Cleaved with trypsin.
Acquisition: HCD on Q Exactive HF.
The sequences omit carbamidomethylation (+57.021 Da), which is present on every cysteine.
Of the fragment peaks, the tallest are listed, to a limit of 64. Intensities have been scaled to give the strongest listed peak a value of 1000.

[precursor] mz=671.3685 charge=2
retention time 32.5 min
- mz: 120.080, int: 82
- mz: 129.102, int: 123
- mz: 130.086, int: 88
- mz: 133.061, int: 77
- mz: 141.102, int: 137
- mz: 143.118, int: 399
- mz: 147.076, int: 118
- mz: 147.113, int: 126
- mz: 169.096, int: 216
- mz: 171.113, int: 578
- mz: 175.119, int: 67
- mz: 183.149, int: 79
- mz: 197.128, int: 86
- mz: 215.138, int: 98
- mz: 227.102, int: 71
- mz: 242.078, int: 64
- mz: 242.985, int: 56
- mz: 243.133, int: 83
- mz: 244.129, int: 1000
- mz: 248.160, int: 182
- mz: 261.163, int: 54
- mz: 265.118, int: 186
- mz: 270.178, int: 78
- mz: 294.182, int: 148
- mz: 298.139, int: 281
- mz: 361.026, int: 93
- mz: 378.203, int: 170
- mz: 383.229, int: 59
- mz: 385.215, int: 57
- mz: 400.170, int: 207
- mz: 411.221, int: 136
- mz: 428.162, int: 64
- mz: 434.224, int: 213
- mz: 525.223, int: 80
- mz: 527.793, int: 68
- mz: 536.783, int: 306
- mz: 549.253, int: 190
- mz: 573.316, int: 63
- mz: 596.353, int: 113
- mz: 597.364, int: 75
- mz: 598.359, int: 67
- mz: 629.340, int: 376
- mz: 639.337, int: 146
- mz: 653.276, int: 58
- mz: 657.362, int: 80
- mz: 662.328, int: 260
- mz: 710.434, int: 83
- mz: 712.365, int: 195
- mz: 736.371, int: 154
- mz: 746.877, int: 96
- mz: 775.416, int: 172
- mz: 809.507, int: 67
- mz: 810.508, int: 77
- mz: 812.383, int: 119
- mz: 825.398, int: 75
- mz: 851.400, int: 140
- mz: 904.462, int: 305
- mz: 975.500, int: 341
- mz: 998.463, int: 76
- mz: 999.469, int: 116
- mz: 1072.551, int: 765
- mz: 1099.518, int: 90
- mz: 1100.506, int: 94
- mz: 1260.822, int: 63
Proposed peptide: AVVPAELIDGETK (99%)
PTMs: none
Chemical formula: C59H100N14O21
Mass error: +2.8 ppm
Matched intensity: 45%
Fragment annotation: 129.10 [y1-18], 130.09 [y1-17], 143.12 [a2], 147.11 [y1], 171.11 [b2], 248.16 [y2], 270.18 [b3], 298.14 [int PAE], 411.22 [int PAEL], 434.22 [y4], 536.78 [y10(2+)], 549.25 [y5], 639.34 [int PAELID], 662.33 [y6], 775.42 [y7], 904.46 [y8], 975.50 [y9], 1072.55 [y10]